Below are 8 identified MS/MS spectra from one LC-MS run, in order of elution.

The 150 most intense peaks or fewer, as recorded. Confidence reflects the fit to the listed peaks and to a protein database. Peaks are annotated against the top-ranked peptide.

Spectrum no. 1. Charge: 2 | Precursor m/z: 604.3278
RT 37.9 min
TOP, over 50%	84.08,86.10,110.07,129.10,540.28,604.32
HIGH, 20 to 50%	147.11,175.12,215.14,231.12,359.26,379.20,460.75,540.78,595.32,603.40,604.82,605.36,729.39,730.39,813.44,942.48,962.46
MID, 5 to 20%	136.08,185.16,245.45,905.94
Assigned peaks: L/I immonium 86.10, y(9) 2+ 540.28, K-NH3 immonium 84.08, precursor 2+ 604.32, y(1)-H2O 129.10, H immonium 110.07, y(1) 147.11, y(8) 942.48, precursor 2+ isotope 604.82, y(7) 813.44, y(9) 2+ isotope 540.78, b(8) 962.46, precursor-H2O 2+ 595.32, y(3) 359.26, Y immonium 136.08
Assignment: KHEFSGYLVK, 99%

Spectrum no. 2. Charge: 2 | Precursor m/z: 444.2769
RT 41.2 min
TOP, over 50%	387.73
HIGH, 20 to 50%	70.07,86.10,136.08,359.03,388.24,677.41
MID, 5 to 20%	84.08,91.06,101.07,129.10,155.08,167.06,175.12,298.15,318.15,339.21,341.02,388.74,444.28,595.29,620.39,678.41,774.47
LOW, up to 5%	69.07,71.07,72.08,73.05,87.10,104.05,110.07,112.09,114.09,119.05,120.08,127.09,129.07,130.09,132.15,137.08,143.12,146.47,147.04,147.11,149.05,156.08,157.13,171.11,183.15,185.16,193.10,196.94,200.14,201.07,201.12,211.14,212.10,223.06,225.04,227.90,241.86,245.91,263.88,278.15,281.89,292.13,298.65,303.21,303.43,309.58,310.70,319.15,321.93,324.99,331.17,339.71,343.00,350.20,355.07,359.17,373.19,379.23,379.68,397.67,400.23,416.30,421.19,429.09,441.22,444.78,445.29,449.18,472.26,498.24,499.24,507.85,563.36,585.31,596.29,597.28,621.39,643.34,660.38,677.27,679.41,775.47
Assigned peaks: y(7) 2+ 387.73, y(7) 2+ isotope 388.24, P immonium 70.07, L/I immonium 86.10, y(6) 677.41, y(1) 175.12, y(6) isotope 678.41, int(PG) 155.08, y(6) 2+ 339.21, y(7) 2+ 2nd isotope 388.74, y(7) 774.47, y(5) 620.39, precursor 2+ 444.28, K-NH3 immonium 84.08, a(2) 183.15, precursor 2+ isotope 444.78, y(3) 416.30, y(7) isotope 775.47, b(2) 211.14, y(2) 303.21, F immonium 120.08, y(5) 2+ 310.70, y(6) 2+ isotope 339.71, int(PG-CO) 127.09, int(PGGF) 359.17, int(PGG) 212.10, y(5) isotope 621.39, y(7)-NH3 2+ 379.23, y(4) 563.36, P immonium isotope 71.07, L/I immonium isotope 87.10, y(6) 2nd isotope 679.41, precursor 2+ 2nd isotope 445.29, b(5) 472.26, R-NH3 immonium 112.09, int(PG) isotope 156.08, y(6)-NH3 660.38
Assignment: IPGGFIKR, 99%
Likely co-fragmented peptide: GAYPGYMK [z=2] - b(2) 129.07, y(1) 147.11, y(2) 278.15, b(3) 292.13, y(3) 441.22, y(4) 498.24, y(5) 595.29

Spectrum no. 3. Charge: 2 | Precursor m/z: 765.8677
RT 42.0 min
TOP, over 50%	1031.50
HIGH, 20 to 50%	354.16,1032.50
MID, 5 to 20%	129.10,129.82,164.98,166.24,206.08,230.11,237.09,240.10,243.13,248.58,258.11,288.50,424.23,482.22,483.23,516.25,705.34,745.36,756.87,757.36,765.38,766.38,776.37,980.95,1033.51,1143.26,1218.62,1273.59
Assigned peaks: y(10) 1031.50, y(10) isotope 1032.50, b(3)-NH3 354.16, b(2) 258.11, int(EL) 243.13, y(10) 2+ 516.25, precursor-H2O 2+ 756.87, a(2) 230.11, b(4)-H2O 482.22, y(10) 2nd isotope 1033.51, b(2)-H2O 240.10, y(6) 705.34, y(7) 776.37, y(1)-H2O 129.10
Assignment: QELEPSAATQEEAK, 90%

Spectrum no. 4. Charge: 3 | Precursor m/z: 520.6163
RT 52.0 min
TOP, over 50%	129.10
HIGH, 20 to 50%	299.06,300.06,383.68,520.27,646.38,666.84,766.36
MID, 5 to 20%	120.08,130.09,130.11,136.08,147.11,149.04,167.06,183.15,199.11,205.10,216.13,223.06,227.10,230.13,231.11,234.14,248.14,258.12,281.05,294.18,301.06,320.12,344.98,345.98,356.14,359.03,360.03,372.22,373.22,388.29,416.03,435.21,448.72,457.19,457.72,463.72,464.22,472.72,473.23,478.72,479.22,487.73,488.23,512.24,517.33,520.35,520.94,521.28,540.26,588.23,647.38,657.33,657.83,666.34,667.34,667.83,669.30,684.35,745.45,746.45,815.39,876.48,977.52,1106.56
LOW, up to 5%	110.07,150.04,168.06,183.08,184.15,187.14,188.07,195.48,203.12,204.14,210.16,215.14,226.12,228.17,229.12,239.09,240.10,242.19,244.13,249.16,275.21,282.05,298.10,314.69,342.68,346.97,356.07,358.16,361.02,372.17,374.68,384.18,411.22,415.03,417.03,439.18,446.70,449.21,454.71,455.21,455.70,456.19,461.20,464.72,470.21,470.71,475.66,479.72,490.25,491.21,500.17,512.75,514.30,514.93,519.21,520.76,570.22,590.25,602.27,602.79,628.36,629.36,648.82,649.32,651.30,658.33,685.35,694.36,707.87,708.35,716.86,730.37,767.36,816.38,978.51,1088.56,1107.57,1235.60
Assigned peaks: y(1)-H2O 129.10, y(11) 2+ 666.84, y(5) 646.38, y(11) 2+ isotope 667.34, y(6) 745.45, int(PEE) 356.14, y(1) 147.11, b(6)-H2O 666.34, y(1)-NH3 130.09, y(11)-H2O 2+ 657.83, y(4) 517.33, int(PEET) 457.19, y(7) 876.48, y(3) 388.29, y(6) 2+ 373.22, b(7) 815.39, y(9) 1106.56, b(6) 684.35, y(6) isotope 746.45, y(8) 977.52, int(PEETM) 588.23, y(5) isotope 647.38, y(1)-H2O isotope 130.11, int(VPEE) 455.21, y(5)-H2O 628.36, b(2) 228.17, y(10) 1235.60, y(2) 275.21, precursor-NH3 3+ 514.93, y(5)-H2O 2+ 314.69, int(ETMV) 461.20, b(2)-H2O 210.16, b(6) 2+ 342.68, y(9)-H2O 1088.56, y(12)-NH3 2+ 707.87, b(6) isotope 685.35, int(VEE) 358.16, y(5)-H2O isotope 629.36
Assignment: KVPEETMVEELKK, 99%

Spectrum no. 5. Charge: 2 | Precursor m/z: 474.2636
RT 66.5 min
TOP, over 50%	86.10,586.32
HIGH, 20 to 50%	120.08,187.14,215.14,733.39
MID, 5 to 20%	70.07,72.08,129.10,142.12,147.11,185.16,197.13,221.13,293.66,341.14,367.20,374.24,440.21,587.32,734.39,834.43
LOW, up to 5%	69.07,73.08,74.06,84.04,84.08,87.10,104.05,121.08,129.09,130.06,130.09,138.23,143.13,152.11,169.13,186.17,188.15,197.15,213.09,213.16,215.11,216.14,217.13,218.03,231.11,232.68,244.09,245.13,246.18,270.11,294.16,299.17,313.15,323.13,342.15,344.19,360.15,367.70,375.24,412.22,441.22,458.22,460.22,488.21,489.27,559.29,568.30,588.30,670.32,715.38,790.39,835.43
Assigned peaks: L/I immonium 86.10, y(6) 586.32, F immonium 120.08, a(2) 187.14, y(7) 733.39, b(2) 215.14, y(4) 374.24, b(2)-H2O 197.13, y(6) isotope 587.32, int(PDGA) 341.14, y(8) 834.43, int(PDGAV) 440.21, y(6) 2+ 293.66, y(7) isotope 734.39, V immonium 72.08, y(1) 147.11, P immonium 70.07, y(7) 2+ 367.20, y(1)-H2O 129.10, L/I immonium isotope 87.10, b(3)-H2O 344.19, y(2) 246.18, y(8) isotope 835.43, int(PDG) 270.11, K-NH3 immonium 84.08, y(6) 2+ isotope 294.16, y(7)-H2O 715.38, T immonium 74.06, b(2) isotope 216.14, int(FP-CO) 217.13, a(2) isotope 188.15, y(6)-H2O 568.30, F immonium isotope 121.08, y(7) 2+ isotope 367.70, int(PD) 213.09, y(4) isotope 375.24, y(1)-NH3 130.09, int(FP) 245.13, int(PDGA) isotope 342.15, int(PDGAV) isotope 441.22, int(DGA) 244.09, V immonium isotope 73.08
Assignment: ITFPDGAVK, 99%

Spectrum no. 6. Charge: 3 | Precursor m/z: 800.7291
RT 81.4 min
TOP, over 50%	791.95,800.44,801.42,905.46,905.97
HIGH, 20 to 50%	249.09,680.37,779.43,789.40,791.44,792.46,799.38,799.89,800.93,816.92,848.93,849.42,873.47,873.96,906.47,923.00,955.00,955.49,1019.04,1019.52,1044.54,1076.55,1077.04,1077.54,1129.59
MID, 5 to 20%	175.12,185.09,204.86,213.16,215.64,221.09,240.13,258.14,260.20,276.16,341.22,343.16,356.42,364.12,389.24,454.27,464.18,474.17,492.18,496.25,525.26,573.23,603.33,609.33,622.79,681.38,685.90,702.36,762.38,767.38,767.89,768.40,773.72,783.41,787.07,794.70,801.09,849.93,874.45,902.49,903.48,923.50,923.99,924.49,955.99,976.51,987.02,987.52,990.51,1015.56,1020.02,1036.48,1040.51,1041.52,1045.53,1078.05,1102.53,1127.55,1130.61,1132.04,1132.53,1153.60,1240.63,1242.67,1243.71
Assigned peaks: y(16) 2+ 905.46, y(16) 2+ isotope 905.97, y(17) 2+ 955.00, b(2) 249.09, y(15) 2+ 848.93, y(16) 2+ 2nd isotope 906.47, y(15) 2+ isotope 849.42, y(20) 2+ isotope 1077.04, y(20) 2+ 1076.55, y(19) 2+ 1019.04, y(16)-CH4SO 2+ 873.47, y(16)-CH4SO 2+ isotope 873.96, y(15)-CH4SO 2+ 816.92, y(17)-CH4SO 2+ 923.00, a(2) 221.09, y(17)-CH4SO 2+ isotope 923.50, y(2)-H2O 258.14, b(5) 492.18, b(6)-H2O 573.23, b(21) 2+ 1127.55, int(DGAV) 343.16, y(2) 276.16, y(3) 389.24, b(5)-H2O 474.17, y(18) 2+ 990.51, int(GAVL) 341.22, y(15) 2+ 2nd isotope 849.93, b(2)-CH4SO 185.09, b(3) 364.12
Assignment: M[Oxidation]TDGAVLVTTSTDRDM[Oxidation]ITALEK, 90%

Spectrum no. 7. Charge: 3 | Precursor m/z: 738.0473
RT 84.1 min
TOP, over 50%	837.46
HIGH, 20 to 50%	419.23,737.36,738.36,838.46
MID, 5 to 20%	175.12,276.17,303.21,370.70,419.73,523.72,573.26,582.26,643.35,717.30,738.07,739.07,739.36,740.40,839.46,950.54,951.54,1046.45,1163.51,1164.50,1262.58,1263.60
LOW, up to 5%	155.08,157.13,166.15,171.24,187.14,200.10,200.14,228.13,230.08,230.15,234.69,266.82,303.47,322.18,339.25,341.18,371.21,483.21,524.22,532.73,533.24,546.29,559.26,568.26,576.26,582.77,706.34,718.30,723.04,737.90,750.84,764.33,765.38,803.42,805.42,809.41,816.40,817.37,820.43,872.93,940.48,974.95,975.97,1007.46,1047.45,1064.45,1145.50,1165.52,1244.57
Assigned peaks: y(8) 837.46, y(8) isotope 838.46, y(8) 2+ 419.23, y(7) 2+ 370.70, b(10) 1163.51, b(9)-H2O 1046.45, y(8) 2+ isotope 419.73, y(7) 740.40, y(9) 950.54, y(8) 2nd isotope 839.46, b(10)-H2O 2+ 573.26, b(11) 1262.58, b(6) 717.30, y(6) 643.35, y(9) isotope 951.54, b(9)-H2O 2+ 523.72, b(10) 2+ 582.26, y(1) 175.12, y(7) 2+ isotope 371.21, b(9)-H2O isotope 1047.45, b(2) 230.08, b(9) 2+ 532.73, int(PYSVV) 546.29, y(6) 2+ 322.18, y(8)-NH3 820.43, b(10)-H2O 1145.50, b(11)-H2O 1244.57, b(9) 1064.45, b(17) 2+ 940.48, b(9)-NH3 2+ 524.22
Assignment: NDETKEPYSVVIPPPNVTGR, 99%

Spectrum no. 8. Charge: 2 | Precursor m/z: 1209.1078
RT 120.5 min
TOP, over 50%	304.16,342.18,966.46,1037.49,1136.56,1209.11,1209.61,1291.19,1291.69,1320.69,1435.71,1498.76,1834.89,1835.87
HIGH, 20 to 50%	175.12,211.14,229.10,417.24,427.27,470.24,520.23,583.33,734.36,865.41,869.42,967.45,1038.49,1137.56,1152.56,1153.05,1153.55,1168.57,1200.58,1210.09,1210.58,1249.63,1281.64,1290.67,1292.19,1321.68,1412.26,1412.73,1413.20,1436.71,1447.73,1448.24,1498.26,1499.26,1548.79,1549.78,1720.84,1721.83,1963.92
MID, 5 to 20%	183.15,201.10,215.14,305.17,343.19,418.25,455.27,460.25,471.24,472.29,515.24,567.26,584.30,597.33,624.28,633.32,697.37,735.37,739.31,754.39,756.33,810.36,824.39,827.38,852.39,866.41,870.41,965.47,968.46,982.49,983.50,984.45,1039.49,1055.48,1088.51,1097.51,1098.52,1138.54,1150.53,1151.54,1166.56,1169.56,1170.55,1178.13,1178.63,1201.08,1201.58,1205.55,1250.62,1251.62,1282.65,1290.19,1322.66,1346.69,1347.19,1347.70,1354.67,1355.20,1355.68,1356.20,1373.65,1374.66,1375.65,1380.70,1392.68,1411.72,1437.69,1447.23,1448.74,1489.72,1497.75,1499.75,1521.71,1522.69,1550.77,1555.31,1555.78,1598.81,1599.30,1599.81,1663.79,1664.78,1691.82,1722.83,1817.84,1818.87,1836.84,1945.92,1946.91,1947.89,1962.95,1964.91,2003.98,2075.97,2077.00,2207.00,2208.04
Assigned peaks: y(10) 1136.56, y(9) 1037.49, y(2) 304.16, y(13) 1435.71, y(8) 966.46, b(3) 342.18, y(17) 1834.89, y(12) 1320.69, y(16) 1720.84, y(10) isotope 1137.56, y(13) isotope 1436.71, y(9) isotope 1038.49, b(8) 869.42, y(14) 1548.79, y(12) isotope 1321.68, y(11) 1249.63, int(PMLQ) 470.24, y(4) 520.23, y(7) 865.41, y(6) 734.36, y(16) isotope 1721.83, y(1) 175.12, b(5) 583.33, y(21) 2+ 1152.56, precursor-NH3 2+ 1200.58, y(21) 2+ isotope 1153.05, int(PM) 229.10, y(21) 2+ 2nd isotope 1153.55, a(4) 427.27, b(2) 211.14, b(11) 1168.57, b(12) 1281.64, y(18)-NH3 1945.92, y(18) 1962.95, y(15) 1663.79, y(9) 2nd isotope 1039.49, b(9) 982.49, b(4) 455.27, y(18)-NH3 isotope 1946.91, b(10) 1097.51, b(8)-NH3 852.39, b(6) 697.37, y(15) isotope 1664.78, precursor-NH3 2+ isotope 1201.08, precursor-NH3 2+ 2nd isotope 1201.58, a(2) 183.15, b(3) isotope 343.19, y(5) 633.32, y(16) 2nd isotope 1722.83, b(11)-NH3 1151.54, y(6) isotope 735.37, y(2) isotope 305.17, b(10) isotope 1098.52, b(9) isotope 983.50, int(PMLQ) isotope 471.24, int(TI) 215.14, b(7) 754.39, y(17)-NH3 1817.84, b(12) isotope 1282.65, int(PM-CO) 201.10, y(7) isotope 866.41, b(9)-NH3 965.47, b(13) 1380.70
Assignment: IPMLQNGDIDAIVATMTITDER, 99%

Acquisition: The specimen is from Bacillus atrophaeus ATCC 9372. Recorded for this sample: strain: ATCC 9372; material: spores; extract: SDS-PAGE single band, trypsin digest. Protein cleavage by trypsin. The experiment used Q Exactive HF as its mass spectrometer.